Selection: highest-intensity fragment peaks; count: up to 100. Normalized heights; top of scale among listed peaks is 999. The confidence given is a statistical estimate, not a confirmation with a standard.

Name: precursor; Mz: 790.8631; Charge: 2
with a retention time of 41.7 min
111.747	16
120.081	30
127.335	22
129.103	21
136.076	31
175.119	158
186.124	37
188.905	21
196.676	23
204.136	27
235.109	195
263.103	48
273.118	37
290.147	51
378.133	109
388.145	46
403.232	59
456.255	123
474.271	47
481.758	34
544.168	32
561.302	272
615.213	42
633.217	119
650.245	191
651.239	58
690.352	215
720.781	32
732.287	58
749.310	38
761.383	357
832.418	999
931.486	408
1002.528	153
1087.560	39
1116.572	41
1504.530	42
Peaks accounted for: 175.119 y_1 +R | 290.147 y_2 +D | 403.232 y_3 +L | 474.271 y_4 +A | 561.302 y_5 +S | 690.352 y_6 +E | 761.383 y_7 +A | 832.418 y_8 +A | 931.486 y_9 +V | 1002.528 y_10 +A | 1116.572 y_11 +N | 263.103 b_2 +DF | 378.133 b_3 +D | 650.245 b_6 +SNA | 749.310 b_7 +V | 273.118 y_2-NH3 | 456.255 y_4-H2O | 633.217 b_6-NH3 | 732.287 b_7-NH3 | 235.109 a_2 | 120.081 imm. F
Peptide call: DFDSNAVAAESALDR (confidence 99%)
Mods: none
Formula: C65H101N19O27
Calculated mass: 1579.7114 Da
Explained intensity: 88%
Observed mass: 1579.712 Da

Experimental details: Source species: Homo sapiens. Fragmented by HCD.